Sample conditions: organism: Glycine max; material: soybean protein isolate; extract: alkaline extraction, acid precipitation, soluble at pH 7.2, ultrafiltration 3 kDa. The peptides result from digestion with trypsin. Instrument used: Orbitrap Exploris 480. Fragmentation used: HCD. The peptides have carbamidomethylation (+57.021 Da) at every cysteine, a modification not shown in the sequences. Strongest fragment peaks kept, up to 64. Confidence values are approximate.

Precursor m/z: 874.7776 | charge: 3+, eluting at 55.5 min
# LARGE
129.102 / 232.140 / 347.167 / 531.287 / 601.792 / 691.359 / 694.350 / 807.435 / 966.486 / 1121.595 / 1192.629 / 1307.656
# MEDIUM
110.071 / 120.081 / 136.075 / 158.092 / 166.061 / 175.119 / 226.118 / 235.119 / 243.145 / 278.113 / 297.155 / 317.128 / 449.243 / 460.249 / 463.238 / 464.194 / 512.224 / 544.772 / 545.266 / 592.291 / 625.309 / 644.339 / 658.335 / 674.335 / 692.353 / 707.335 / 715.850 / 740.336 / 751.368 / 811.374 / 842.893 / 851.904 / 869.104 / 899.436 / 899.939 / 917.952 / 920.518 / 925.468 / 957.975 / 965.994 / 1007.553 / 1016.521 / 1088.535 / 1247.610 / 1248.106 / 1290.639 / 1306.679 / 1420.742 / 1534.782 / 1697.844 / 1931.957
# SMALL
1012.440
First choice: KNAMFVPHYNLN[Deamidated]ANSIIYALN[Deamidated]GR, very strong
Modified residues: deamidation on N12 and deamidation on N21; Chemical formula: C118H180N32O34S; Calculated monoisotopic mass: 2621.3060 Da; Precursor mass error: +1.9 ppm; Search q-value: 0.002
Peaks accounted for: 175.119 (y(1)) | 232.140 (y(2)) | 347.167 (y(3)) | 460.249 (y(4)) | 531.287 (y(5)) | 694.350 (y(6)) | 807.435 (y(7)) | 920.518 (y(8)) | 1007.553 (y(9)) | 1121.595 (y(10)) | 1192.629 (y(11)) | 1307.656 (y(12)) | 1420.742 (y(13)) | 1534.782 (y(14)) | 1697.844 (y(15)) | 917.952 (y(16)++) | 1931.957 (y(17)) | 966.486 (y(17)++) | 1247.610 (y(22)++) | 243.145 (b(2)) | 592.291 (b(5)) | 691.359 (b(6)) | 925.468 (b(8)) | 463.238 (b(8)++) | 1088.535 (b(9)) | 544.772 (b(9)++) | 601.792 (b(10)++) | 658.335 (b(11)++) | 715.850 (b(12)++) | 751.368 (b(13)++) | 851.904 (b(15)++) | 158.092 (y(1)-NH3) | 1290.639 (y(12)-NH3) | 957.975 (y(17)-NH3++) | 226.118 (b(2)-NH3) | 297.155 (b(3)-NH3) | 674.335 (b(6)-NH3) | 707.335 (b(12)-NH3++) | 842.893 (b(15)-H2O++) | 899.436 (b(16)-H2O++) | 899.939 (b(16)-NH3++) | 869.104 (precursor-NH3+++) | 235.119 (int(PH)) | 278.113 (int(YN)) | 317.128 (int(NAM)) | 464.194 (int(NAMF)) | 512.224 (int(PHYN)) | 625.309 (int(PHYNL)) | 740.336 (int(PHYNLN[Deamidated])) | 110.071 (H immonium) | 120.081 (F immonium) | 136.075 (Y immonium) | 1248.106 (y(22)++ M+1)